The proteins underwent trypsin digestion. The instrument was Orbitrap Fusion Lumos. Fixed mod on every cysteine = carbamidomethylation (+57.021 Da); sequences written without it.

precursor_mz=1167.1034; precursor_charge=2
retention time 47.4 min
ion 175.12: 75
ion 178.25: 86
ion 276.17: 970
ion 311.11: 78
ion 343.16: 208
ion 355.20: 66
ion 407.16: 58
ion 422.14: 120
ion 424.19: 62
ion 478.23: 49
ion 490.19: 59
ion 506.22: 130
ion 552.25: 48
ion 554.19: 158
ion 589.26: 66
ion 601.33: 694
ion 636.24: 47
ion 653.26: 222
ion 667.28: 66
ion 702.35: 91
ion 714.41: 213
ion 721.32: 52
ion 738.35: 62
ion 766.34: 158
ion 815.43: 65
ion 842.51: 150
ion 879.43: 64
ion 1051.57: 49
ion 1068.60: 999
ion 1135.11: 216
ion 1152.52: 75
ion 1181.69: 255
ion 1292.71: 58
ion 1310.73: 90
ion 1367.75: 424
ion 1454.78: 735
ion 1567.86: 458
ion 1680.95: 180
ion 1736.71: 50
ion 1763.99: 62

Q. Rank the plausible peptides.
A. VDQYM[Oxidation]ILSGEIPEKLPLDTR, 99%

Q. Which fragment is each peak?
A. {"175.12": "y1", "276.17": "y2", "311.11": "internal YM[Oxidation]", "343.16": "b3", "355.20": "internal PEK", "407.16": "internal DQY", "424.19": "internal YM[Oxidation]I", "478.23": "a4", "506.22": "b4", "552.25": "internal QYM[Oxidation]I", "554.19": "internal DQYM[Oxidation]", "589.26": "b5-CH4SO", "601.33": "y5", "636.24": "b5-NH3", "653.26": "b5", "702.35": "b6-CH4SO", "714.41": "y6", "738.35": "a6", "766.34": "b6", "815.43": "b7-CH4SO", "842.51": "y7", "879.43": "b7", "1051.57": "y9-NH3", "1068.60": "y9", "1135.11": "prec-CH4SO^2", "1152.52": "b10", "1181.69": "y10", "1310.73": "y11", "1367.75": "y12", "1454.78": "y13", "1567.86": "y14", "1680.95": "y15", "1763.99": "y16-CH4SO"}